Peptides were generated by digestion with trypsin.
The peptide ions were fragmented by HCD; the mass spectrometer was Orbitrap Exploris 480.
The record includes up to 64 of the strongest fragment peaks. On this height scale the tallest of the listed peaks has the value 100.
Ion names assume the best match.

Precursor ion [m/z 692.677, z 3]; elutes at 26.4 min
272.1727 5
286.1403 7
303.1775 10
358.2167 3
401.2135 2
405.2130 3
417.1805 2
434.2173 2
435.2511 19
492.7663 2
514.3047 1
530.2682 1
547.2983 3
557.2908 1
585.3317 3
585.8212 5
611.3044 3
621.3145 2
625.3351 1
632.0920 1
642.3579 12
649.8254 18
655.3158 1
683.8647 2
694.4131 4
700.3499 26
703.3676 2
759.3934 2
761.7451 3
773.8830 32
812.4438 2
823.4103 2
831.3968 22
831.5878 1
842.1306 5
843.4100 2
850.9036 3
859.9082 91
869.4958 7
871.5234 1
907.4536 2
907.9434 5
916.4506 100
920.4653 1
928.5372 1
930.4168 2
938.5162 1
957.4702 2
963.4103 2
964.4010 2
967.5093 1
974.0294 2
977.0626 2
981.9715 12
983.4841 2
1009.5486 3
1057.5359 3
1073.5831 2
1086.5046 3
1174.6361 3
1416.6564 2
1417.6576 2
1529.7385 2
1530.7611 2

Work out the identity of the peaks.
{"303.1775": "y2", "642.3579": "y5", "869.4958": "y7", "435.2511": "y7++", "492.7663": "y8++", "557.2908": "y9++", "621.3145": "y10++", "649.8254": "y11++", "700.3499": "y12++", "773.8830": "y13++", "831.3968": "y14++", "859.9082": "y15++", "916.4506": "y16++", "611.3044": "y16+++", "981.9715": "y17++", "358.2167": "b3", "530.2682": "b5", "625.3351": "y5-NH3", "1529.7385": "y13-NH3", "850.9036": "y15-H2O++", "907.4536": "y16-H2O++", "907.9434": "y16-NH3++", "1416.6564": "b13-H2O", "286.1403": "internal-LGD", "417.1805": "internal-MLGD", "1417.6576": "b13-H2O M+1"}

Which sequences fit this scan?
1) LMLGDFTGQEDARPLEQR, probability 0.99